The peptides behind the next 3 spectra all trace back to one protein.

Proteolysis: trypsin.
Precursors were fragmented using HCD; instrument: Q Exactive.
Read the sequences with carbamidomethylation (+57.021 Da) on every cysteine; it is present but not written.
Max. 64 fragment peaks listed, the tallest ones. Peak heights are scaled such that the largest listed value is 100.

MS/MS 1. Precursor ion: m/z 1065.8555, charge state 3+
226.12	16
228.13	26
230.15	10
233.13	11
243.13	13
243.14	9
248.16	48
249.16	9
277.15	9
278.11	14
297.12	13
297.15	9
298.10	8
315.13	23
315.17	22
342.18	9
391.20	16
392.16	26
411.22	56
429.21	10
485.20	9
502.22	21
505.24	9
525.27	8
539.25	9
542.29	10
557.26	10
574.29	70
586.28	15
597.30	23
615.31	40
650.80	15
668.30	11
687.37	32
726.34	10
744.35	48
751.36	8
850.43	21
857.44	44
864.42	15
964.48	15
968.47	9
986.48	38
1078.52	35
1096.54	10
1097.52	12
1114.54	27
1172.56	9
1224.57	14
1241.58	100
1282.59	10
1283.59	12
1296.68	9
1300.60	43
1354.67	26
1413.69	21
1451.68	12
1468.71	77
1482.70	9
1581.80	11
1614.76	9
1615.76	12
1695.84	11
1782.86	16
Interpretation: DGSNKLELEQGEISNINIYNNYLYYTK
Reliability: very high, 99%
Labelled peaks: 1241.58 [y9+], 1468.71 [y11+], 574.29 [y4+], 411.22 [y3+], 744.35 [b7+], 248.16 [y2+], 857.44 [b8+], 1300.60 [b12+], 615.31 [b6+], 986.48 [b9+], 1078.52 [y8+], 687.37 [y5+], 1114.54 [b10+], 1354.67 [y10+], 392.16 [internal YNN], 228.13 [internal NI], 315.13 [internal EQG], 597.30 [b6-H2O+], 315.17 [internal ISN], 502.22 [b5+], 850.43 [y6+], 1413.69 [b13+], 1782.86 [y14+], 391.20 [internal NIY], 864.42 [b16++], 586.28 [b11++], 964.48 [y7+], 650.80 [b12++], 1224.57 [y9-NH3+], 278.11 [internal YN], 297.12 [internal EQG-H2O], 243.13 [internal LE], 1283.59 [b12-NH3+], 1615.76 [b15+ isotope], 1097.52 [b10-NH3+], 1451.68 [y11-NH3+], 1695.84 [y13+], 1581.80 [y12+], 557.26 [y4-NH3+], 1282.59 [b12-H2O+], 429.21 [internal SNIN], 726.34 [b7-H2O+], 230.15 [y2-H2O+], 277.15 [internal IY], 297.15 [internal ISN-H2O], 243.14 [internal NK], 1614.76 [b15+], 505.24 [internal NIYN], 968.47 [b9-H2O+], 249.16 [internal IY-CO], 1482.70 [b14-H2O+], 342.18 [internal NIN], 485.20 [b5-NH3+]

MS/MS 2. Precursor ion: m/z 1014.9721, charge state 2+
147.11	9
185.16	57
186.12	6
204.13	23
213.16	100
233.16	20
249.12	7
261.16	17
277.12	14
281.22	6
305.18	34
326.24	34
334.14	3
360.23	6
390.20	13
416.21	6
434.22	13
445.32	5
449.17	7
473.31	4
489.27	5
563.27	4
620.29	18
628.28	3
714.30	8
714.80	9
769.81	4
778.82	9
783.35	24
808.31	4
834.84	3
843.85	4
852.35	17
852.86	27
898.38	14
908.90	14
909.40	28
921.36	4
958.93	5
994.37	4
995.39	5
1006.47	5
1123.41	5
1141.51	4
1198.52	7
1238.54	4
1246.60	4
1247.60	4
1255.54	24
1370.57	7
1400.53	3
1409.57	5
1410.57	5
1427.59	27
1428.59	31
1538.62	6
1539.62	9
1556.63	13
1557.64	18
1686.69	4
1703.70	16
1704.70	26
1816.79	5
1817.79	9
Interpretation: LVIFEGDGGKDDYGEETGK
Reliability: very high, 99%
Labelled peaks: 213.16 [b2+], 185.16 [a2+], 305.18 [y3+], 326.24 [b3+], 1428.59 [y14+ isotope], 909.40 [y17++ isotope], 852.86 [y16++ isotope], 1427.59 [y14+], 1704.70 [y16+ isotope], 783.35 [y7+], 1255.54 [y12+], 204.13 [y2+], 233.16 [internal IF-CO], 620.29 [y6+], 1557.64 [y15+ isotope], 261.16 [internal IF], 852.35 [y16++], 1703.70 [y16+], 277.12 [internal FE], 898.38 [y8+], 908.90 [y17++], 1556.63 [y15+], 434.22 [y4+], 390.20 [internal IFE], 147.11 [y1+], 1817.79 [y17+ isotope], 714.80 [y14++ isotope], 1539.62 [y15-H2O+ isotope], 778.82 [y15++], 714.30 [y14++], 449.17 [internal FEGD], 1198.52 [y11+], 249.12 [internal FE-CO], 1370.57 [y13+], 360.23 [internal VIF], 416.21 [y4-H2O+], 186.12 [y2-H2O+], 1538.62 [y15-H2O+], 489.27 [internal VIFE], 995.39 [y9-H2O+], 445.32 [a4+], 1410.57 [y14-NH3+], 1816.79 [y17+], 1409.57 [y14-H2O+], 473.31 [b4+], 563.27 [y5+], 1141.51 [y10+], 1247.60 [b12+ isotope], 769.81 [y15-H2O++], 1246.60 [b12+], 628.28 [y12++], 334.14 [internal FEG]

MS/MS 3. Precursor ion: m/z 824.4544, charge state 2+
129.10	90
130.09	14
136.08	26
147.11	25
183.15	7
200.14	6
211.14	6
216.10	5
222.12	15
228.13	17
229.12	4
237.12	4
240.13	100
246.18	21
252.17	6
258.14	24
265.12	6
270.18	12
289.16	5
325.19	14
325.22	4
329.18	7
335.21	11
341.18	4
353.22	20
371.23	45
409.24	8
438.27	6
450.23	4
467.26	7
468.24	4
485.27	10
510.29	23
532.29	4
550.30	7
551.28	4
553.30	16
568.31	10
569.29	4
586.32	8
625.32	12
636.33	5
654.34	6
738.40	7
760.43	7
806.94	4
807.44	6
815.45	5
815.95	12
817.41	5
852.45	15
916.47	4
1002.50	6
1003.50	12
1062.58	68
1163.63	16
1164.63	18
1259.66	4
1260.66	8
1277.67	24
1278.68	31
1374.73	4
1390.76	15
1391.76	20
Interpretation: EKINTPINLDTYVK
Reliability: very high, 99%
Labelled peaks: 240.13 [b2-H2O+], 129.10 [y1-H2O+], 1062.58 [y9+], 371.23 [b3+], 1278.68 [y11+ isotope], 136.08 [imm Y], 147.11 [y1+], 1277.67 [y11+], 258.14 [b2+], 510.29 [y4+], 246.18 [y2+], 353.22 [b3-H2O+], 1391.76 [y12+ isotope], 1164.63 [y10+ isotope], 228.13 [internal IN], 553.30 [internal PINLD], 1163.63 [y10+], 1390.76 [y12+], 852.45 [y7+], 325.19 [internal PIN], 130.09 [y1-NH3+], 625.32 [y5+], 568.31 [b5-H2O+], 485.27 [b4+], 409.24 [y3+], 586.32 [b5+], 467.26 [b4-H2O+], 738.40 [y6+], 183.15 [internal PI-CO], 329.18 [internal INT], 654.34 [internal PINLDT], 265.12 [internal TY], 200.14 [internal IN-CO], 438.27 [internal PINL], 211.14 [internal PI], 216.10 [internal NT], 815.45 [parent-H2O++], 569.29 [b5-NH3+], 1259.66 [y11-H2O+], 237.12 [internal TY-CO], 229.12 [internal LD]

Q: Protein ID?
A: Prolow-density lipoprotein receptor-related protein 1-like beta-propeller domain-containing protein (Cthe_2422, A3DI45, Acetivibrio thermocellus).

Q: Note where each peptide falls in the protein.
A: EKINTPINLDTYVK (56-69), DGSNKLELEQGEISNINIYNNYLYYTK (98-124), LVIFEGDGGKDDYGEETGK (176-194).

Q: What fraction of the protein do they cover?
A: Out of 357 residues, 60; that is 17%.